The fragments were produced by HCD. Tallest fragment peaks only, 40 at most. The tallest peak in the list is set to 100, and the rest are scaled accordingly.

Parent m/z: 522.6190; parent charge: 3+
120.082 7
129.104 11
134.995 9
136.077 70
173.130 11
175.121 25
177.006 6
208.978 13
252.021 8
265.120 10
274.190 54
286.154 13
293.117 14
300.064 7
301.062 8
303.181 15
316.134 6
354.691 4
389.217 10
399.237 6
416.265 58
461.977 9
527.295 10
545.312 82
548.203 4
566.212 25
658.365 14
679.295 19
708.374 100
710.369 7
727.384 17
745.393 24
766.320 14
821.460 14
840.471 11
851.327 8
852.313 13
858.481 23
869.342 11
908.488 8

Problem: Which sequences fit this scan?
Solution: {"KTWELSLYELQR": 0.99}

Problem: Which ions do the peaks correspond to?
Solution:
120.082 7 none
129.104 11 none
134.995 9 none
136.077 70 immonium Y
173.130 11 none
175.121 25 y1
177.006 6 none
208.978 13 none
252.021 8 none
265.120 10 internal-YE-CO
274.190 54 none
286.154 13 y2-NH3
293.117 14 internal-YE
300.064 7 none
301.062 8 none
303.181 15 y2
316.134 6 internal-WE
354.691 4 y5++
389.217 10 none
399.237 6 y3-NH3
416.265 58 y3
461.977 9 none
527.295 10 y4-H2O
545.312 82 y4
548.203 4 none
566.212 25 none
658.365 14 b5
679.295 19 none
708.374 100 y5
710.369 7 y11-H2O++
727.384 17 b6-H2O
745.393 24 b6
766.320 14 none
821.460 14 y6
840.471 11 b7-H2O
851.327 8 none
852.313 13 none
858.481 23 b7
869.342 11 none
908.488 8 y7

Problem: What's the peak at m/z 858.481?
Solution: For m/z 858.481, the assignment is b7: the first 7 residues (KTWELSL), charge 1+.

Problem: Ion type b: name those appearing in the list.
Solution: b5, b6 and b7.

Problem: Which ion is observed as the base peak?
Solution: For m/z 708.374, the assignment is y5: the last 5 residues (YELQR), charge 1+.